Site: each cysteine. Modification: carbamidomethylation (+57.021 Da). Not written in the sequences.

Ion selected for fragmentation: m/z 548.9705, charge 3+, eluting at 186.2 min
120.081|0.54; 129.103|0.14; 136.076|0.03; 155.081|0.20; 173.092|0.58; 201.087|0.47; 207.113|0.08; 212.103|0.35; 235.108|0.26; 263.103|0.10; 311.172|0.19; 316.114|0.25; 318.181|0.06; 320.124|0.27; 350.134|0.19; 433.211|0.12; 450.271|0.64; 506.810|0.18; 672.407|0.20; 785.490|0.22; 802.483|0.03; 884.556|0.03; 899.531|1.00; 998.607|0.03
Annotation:
802.483: y7
899.531: y8
450.271: y8++
506.810: y9++
201.087: b2
316.114: b3
129.103: y1-H2O
173.092: a2
155.081: int(PG)
235.108: int(DF-CO)
263.103: int(DF)
318.181: int(FGL)
320.124: int(DFG)
433.211: int(DFGL)
120.081: F immonium
Possible identities:
#1 AEDFGLLPGLESLRK, 90%
Chemical formula: C74H121N19O23
Calculated mass: 1643.8883 Da
Error: +0.8 ppm
Matched intensity: 78%
Backbone bonds with an ion: 5 of 14
Source protein: Lipid/polyisoprenoid-binding YceI-like domain-containing protein (PP_0891, Q88PF9)
Protein's organism: Pseudomonas putida
Neutral mass: 1643.890 Da
Residues the ladder does not order: A1-E2, F4-L6, G9-K15

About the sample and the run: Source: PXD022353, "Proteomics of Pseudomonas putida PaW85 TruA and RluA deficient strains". The sample material stems from Pseudomonas putida KT2440. The digesting enzyme was trypsin. The spectra were recorded on LTQ Orbitrap XL.